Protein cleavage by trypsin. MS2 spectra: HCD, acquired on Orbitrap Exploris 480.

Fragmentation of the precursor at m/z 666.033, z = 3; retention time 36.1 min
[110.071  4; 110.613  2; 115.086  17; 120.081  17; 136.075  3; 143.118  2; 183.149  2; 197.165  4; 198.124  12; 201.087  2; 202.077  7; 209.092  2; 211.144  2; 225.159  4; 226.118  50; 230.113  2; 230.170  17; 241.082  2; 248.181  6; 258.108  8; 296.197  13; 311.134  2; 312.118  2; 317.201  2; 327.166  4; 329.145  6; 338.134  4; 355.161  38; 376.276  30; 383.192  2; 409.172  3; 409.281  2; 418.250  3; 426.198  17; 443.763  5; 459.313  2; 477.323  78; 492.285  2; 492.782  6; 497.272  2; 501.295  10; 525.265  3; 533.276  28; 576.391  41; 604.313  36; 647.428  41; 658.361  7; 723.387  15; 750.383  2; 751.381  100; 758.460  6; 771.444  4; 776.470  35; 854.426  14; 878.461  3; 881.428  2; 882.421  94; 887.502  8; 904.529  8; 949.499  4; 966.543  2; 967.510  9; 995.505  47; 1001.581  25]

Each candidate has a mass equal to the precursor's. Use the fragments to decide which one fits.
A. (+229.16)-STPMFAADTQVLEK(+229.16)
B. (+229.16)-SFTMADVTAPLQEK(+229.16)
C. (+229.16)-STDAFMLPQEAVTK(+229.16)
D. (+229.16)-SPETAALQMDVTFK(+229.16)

Option C: (+229.16)-STDAFMLPQEAVTK(+229.16). Matched b and y fragment ions: 3 for A, 3 for B, 15 for C and 2 for D.

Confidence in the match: 99%
Fragment ions: 376.276 = y1; 477.323 = y2; 576.391 = y3; 647.428 = y4; 776.470 = y5; 904.529 = y6; 1001.581 = y7; 501.295 = y7(2+); 317.201 = b1; 418.250 = b2; 533.276 = b3; 604.313 = b4; 751.381 = b5; 882.421 = b6; 995.505 = b7; 459.313 = y2-18; 758.460 = y5-18; 887.502 = y6-17; 443.763 = y6-18(2+); 492.285 = y7-18(2+); 492.782 = y7-17(2+); 723.387 = a5; 854.426 = a6; 967.510 = a7; 183.149 = internal LP-28; 198.124 = internal PQ-28; 201.087 = internal EA; 211.144 = internal LP; 226.118 = internal PQ; 230.113 = internal QE-28; 258.108 = internal QE; 311.134 = internal QEA-18; 329.145 = internal QEA; 355.161 = internal PQE; 426.198 = internal PQEA; 525.265 = internal PQEAV; 120.081 = imm(F); 230.170 = intact tag